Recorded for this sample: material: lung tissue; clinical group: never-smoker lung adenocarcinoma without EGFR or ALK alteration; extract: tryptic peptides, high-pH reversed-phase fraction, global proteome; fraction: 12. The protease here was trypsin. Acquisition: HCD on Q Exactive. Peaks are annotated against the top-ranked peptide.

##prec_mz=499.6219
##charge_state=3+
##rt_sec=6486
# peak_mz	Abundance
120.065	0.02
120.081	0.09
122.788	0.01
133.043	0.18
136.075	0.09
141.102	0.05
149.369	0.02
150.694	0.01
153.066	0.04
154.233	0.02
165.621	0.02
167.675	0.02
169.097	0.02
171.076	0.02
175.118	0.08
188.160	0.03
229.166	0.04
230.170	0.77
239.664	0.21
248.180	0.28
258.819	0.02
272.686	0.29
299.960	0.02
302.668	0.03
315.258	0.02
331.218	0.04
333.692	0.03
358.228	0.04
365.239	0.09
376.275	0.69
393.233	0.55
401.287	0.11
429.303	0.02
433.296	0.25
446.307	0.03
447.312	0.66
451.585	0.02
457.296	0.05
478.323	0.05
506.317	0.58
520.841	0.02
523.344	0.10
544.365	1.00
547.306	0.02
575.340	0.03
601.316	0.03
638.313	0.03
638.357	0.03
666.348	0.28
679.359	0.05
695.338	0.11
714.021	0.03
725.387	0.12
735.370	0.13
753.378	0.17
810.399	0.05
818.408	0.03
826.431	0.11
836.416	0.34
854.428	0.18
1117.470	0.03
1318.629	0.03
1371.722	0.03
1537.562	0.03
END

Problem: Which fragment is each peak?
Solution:
Imm-C(cam)	133.043
Imm-Y	136.075
int(PA-CO)	141.102
int(PA)	169.097
cleaved tag	230.170
y3++	272.686
a1	365.239
y1	376.275
b1	393.233
y2-H2O	429.303
y2	447.312
a2	478.323
b2	506.317
y3	544.365
a3	638.357
b3	666.348
a4	725.387
b4-H2O	735.370
b4	753.378
a5	826.431
b5-H2O	836.416
b5	854.428

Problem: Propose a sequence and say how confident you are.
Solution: (+229.16)-YIC(+57.02)STVPAK(+229.16)
Confidence: 0.99
Next best: none close

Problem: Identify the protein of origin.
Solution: Dedicator of cytokinesis protein 9 (DOCK9, Q9BZ29), residues 92 to 100.